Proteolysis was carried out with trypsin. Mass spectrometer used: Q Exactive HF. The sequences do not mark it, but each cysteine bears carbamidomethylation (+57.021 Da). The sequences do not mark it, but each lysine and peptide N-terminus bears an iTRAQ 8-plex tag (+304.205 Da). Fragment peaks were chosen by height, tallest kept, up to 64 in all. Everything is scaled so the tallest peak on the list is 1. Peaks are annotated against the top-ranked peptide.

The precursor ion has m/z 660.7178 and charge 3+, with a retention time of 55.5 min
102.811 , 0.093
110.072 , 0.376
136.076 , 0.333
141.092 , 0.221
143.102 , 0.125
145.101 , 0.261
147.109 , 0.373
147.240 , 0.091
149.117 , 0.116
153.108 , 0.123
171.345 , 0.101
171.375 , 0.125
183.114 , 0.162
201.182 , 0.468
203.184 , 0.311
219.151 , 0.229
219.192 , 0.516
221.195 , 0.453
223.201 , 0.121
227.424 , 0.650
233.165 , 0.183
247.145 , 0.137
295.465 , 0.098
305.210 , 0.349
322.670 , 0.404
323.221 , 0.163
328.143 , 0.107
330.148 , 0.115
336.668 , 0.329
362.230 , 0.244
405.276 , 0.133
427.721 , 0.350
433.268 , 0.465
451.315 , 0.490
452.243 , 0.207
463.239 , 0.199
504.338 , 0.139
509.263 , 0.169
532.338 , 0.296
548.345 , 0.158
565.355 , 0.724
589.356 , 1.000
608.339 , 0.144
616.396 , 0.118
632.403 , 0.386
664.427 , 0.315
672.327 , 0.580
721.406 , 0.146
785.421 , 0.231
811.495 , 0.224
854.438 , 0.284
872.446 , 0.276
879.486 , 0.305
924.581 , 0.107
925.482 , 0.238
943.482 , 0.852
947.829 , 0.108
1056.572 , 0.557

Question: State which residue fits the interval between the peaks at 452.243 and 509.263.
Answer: The gap equals 57.020 and corresponds to glycine (G), which has a residue mass of 57.021.

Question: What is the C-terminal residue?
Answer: K (lysine).

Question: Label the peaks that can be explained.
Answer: y1 (451.315) | y2 (565.355) | y3 (664.427) | y4 (811.495) | y5 (924.581) | b1 (452.243) | b2 (509.263) | b3 (672.327) | b4 (785.421) | b5 (872.446) | b6 (943.482) | b7 (1056.572) | y2-NH3 (548.345) | y8-H2O 2+ (589.356) | b5-H2O (854.438) | b6-CH4SO (879.486) | b6-H2O (925.482) | int(FV-CO) (219.151) | int(FV) (247.145) | immonium Y (136.076) | tag ion (305.210)

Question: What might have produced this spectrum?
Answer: M(ox)GYISALLFVNK (confidence 99%)

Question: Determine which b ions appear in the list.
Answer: b1, b2, b3, b4, b5, b6 and b7.

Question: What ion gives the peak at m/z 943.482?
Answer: m/z 943.482, ion b6, the first 6 residues (MGYISA), charge 1+.

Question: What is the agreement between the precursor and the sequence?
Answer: Using the theoretical m/z of 660.7198, one obtains an error of -3.0 ppm.